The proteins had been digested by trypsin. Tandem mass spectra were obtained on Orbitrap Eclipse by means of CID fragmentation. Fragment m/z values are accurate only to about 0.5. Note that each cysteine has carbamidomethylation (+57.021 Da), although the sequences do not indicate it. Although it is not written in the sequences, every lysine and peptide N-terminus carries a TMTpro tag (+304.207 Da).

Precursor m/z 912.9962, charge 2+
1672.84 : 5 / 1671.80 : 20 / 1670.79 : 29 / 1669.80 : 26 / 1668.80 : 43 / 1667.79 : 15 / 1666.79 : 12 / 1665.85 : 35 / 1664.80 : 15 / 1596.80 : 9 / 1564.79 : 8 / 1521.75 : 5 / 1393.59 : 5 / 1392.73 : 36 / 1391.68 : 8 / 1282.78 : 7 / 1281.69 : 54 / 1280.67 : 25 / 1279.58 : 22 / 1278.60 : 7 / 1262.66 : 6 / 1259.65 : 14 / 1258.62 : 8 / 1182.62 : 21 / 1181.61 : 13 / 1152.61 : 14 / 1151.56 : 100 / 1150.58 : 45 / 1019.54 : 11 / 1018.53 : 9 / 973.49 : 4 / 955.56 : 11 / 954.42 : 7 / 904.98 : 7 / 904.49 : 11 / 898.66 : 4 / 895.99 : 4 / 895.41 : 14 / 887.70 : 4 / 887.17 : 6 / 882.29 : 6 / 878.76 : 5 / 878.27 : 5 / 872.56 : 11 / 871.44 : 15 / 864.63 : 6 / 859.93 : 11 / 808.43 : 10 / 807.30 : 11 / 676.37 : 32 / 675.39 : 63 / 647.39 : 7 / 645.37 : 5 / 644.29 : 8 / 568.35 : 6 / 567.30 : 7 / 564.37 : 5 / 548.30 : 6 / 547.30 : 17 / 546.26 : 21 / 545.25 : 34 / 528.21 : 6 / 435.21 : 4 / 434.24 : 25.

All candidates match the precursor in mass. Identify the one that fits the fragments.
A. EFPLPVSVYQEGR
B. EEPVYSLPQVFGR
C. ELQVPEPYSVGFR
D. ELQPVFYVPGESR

D, peptide ELQPVFYVPGESR. Looking at matched b and y ions, we get 2 for A, 3 for B, 8 for C and 14 for D.

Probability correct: 0.99
Labelled peaks: 545.25 -> y5+; 644.29 -> y6+; 807.30 -> y7+; 954.42 -> y8+; 1150.58 -> y10+; 1278.60 -> y11+; 1391.68 -> y12+; 434.24 -> b1+; 547.30 -> b2+; 675.39 -> b3+; 871.44 -> b5+; 1018.53 -> b6+; 1181.61 -> b7+; 1280.67 -> b8+; 528.21 -> y5-NH3+; 1262.66 -> b8-H2O+; 647.39 -> a3+; 435.21 -> b1+ M+1; 548.30 -> b2+ M+1; 676.37 -> b3+ M+1; 872.56 -> b5+ M+1